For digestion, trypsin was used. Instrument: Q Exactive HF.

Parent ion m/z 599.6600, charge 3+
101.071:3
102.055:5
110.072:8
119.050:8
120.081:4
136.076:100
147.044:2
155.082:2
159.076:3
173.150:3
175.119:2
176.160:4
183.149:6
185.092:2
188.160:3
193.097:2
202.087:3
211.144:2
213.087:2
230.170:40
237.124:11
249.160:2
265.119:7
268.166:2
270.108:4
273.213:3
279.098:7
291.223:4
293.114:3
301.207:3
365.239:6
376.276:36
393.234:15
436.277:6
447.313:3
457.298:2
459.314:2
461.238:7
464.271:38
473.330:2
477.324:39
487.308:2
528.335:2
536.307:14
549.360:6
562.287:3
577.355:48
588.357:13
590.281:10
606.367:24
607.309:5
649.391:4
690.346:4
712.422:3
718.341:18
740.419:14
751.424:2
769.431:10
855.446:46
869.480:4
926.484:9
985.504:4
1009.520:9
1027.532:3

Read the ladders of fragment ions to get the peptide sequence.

Precursor m/z = 599.6600, charge = 3+, neutral mass = 1795.958 Da.

With water plus a proton (19.018) as the starting point, the y ladder from the C-terminus reads:
y1 376.276: +357.258 = K(+229.16)
y2 536.307: +160.031 = C(+57.02)
y3 649.391: +113.084 = L/I
y5 869.480: +220.089 = a mass that would fit G + Y
Last y ion to MH+: 927.49 = a stretch that the mass alone does not identify

b ladder as read from the N-terminus, with a proton (1.007) as the base:
b1 301.207: +300.200 = A with the terminal +229.16
b2 461.238: +160.031 = C(+57.02)
b3 590.281: +129.043 = E
b4 718.341: +128.060 = Q
b ion 985.504: +267.163 = a stretch that the mass alone does not identify

b 718.341 plus y 869.480 differs from the neutral mass plus two protons by 210.15 = a mass that would fit L/I + P
b 985.504 plus y 869.480 differs from the neutral mass plus two protons by 57.01 = G
b 985.504 plus y 649.391 differs from the neutral mass plus two protons by 163.08 = Y

Sequence with mass gaps: [TMT6plex]-AC[Carbamidomethyl]EQ[210.15]GYLC[Carbamidomethyl]K[TMT6plex]. L stands for leucine or isoleucine, which have the same mass.

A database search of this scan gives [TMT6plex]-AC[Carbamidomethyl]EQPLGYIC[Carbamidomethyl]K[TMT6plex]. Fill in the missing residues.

PL weighs 210.137, for the gap of 210.15.
Whole peptide: calculated 1795.937 Da, measured 1795.958.

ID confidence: highly likely, 90%
Peaks accounted for: 101.071 is imm. Q, 102.055 is imm. E, 136.076 is imm. Y, 230.170 is intact tag, 268.166 is int PLG, 273.213 is a1, 301.207 is b1, 376.276 is y1, 461.238 is b2, 536.307 is y2, 562.287 is a3, 590.281 is b3, 649.391 is y3, 690.346 is a4, 718.341 is b4, 869.480 is y5, 985.504 is b7
Looks chimeric with: [TMT6plex]-YALYDATYETK[TMT6plex], charge 3, m/z 599.32; its peaks: 464.271 is b2, 477.324 is y2, 577.355 is b3, 606.367 is y3, 740.419 is b4, 769.431 is y4, 855.446 is b5, 926.484 is b6, 1027.532 is b7